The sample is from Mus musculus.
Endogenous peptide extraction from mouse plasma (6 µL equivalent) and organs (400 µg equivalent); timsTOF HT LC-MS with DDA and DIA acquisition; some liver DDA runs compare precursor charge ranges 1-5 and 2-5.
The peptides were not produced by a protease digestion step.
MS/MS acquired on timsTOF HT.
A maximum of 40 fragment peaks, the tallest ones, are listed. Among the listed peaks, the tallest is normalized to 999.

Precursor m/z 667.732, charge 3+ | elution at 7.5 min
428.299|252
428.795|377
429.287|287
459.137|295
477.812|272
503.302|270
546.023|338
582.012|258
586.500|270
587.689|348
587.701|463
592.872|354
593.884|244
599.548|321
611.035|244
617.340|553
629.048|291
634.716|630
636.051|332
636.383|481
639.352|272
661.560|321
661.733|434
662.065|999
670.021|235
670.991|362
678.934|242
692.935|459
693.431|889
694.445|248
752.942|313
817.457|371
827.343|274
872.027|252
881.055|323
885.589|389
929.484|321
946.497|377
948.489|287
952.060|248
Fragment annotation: 662.065 -> prec-NH3+++ | 634.716 -> y17+++ | 617.340 -> y5 | 636.383 -> b12++ | 692.935 -> b13++ | 661.733 -> prec-H2O+++ | 946.497 -> y8 | 817.457 -> y7 | 592.872 -> b11++ | 929.484 -> y8-NH3 | 429.287 -> internal AKKT | 503.302 -> y4 | 428.299 -> b8++ | 872.027 -> y15-NH3++ | 611.035 -> y16+++
Top hit: VAAKKTKKSLESINSRLQ (high)
PTMs: none
Elemental formula: C86H157N27O27
Share of listed intensity explained: 43%
Protein: Large ribosomal subunit protein eL30 (Rpl30, P62889)
Location: 2-19
Neutral mass: 2000.174 Da